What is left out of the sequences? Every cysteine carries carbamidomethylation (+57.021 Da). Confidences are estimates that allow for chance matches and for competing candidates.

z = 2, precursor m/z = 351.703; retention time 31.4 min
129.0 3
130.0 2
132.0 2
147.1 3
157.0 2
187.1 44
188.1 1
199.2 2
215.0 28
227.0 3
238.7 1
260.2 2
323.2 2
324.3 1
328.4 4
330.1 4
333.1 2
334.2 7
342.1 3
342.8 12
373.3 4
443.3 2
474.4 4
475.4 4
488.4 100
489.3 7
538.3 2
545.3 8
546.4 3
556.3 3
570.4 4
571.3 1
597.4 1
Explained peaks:
| m/z | ion |
|---|---|
| 129.0 | y2-H2O |
| 147.1 | y2 |
| 187.1 | a2 |
| 215.0 | b2 |
| 260.2 | y3 |
| 328.4 | b3 |
| 342.8 | precursor-H2O 2+ |
| 443.3 | b4 |
| 488.4 | y5 |
| 489.3 | y5 iso1 |
| 556.3 | b5 |
Proposed peptide: TIIDIAG
Match probability: 95%
Modifications: none
Formula: C31H55N7O11
Backbone bonds with an ion: 4 of 6
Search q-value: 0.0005
Neutral mass: 701.391 Da
Specificity: one end was not made by the enzyme
Order taken from the database: T1-I2, A6-G7

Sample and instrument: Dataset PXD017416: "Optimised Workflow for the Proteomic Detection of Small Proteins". The material is from Bacillus subtilis subsp. subtilis str. 168. Experimental condition: strain: 168 trp+; material: cells (intracellular proteins); extract: Arg-C digest; method: LTQ Orbitrap Elite, CID. Acquired with CID fragmentation. Expect fragment mass errors of up to 0.5 m/z.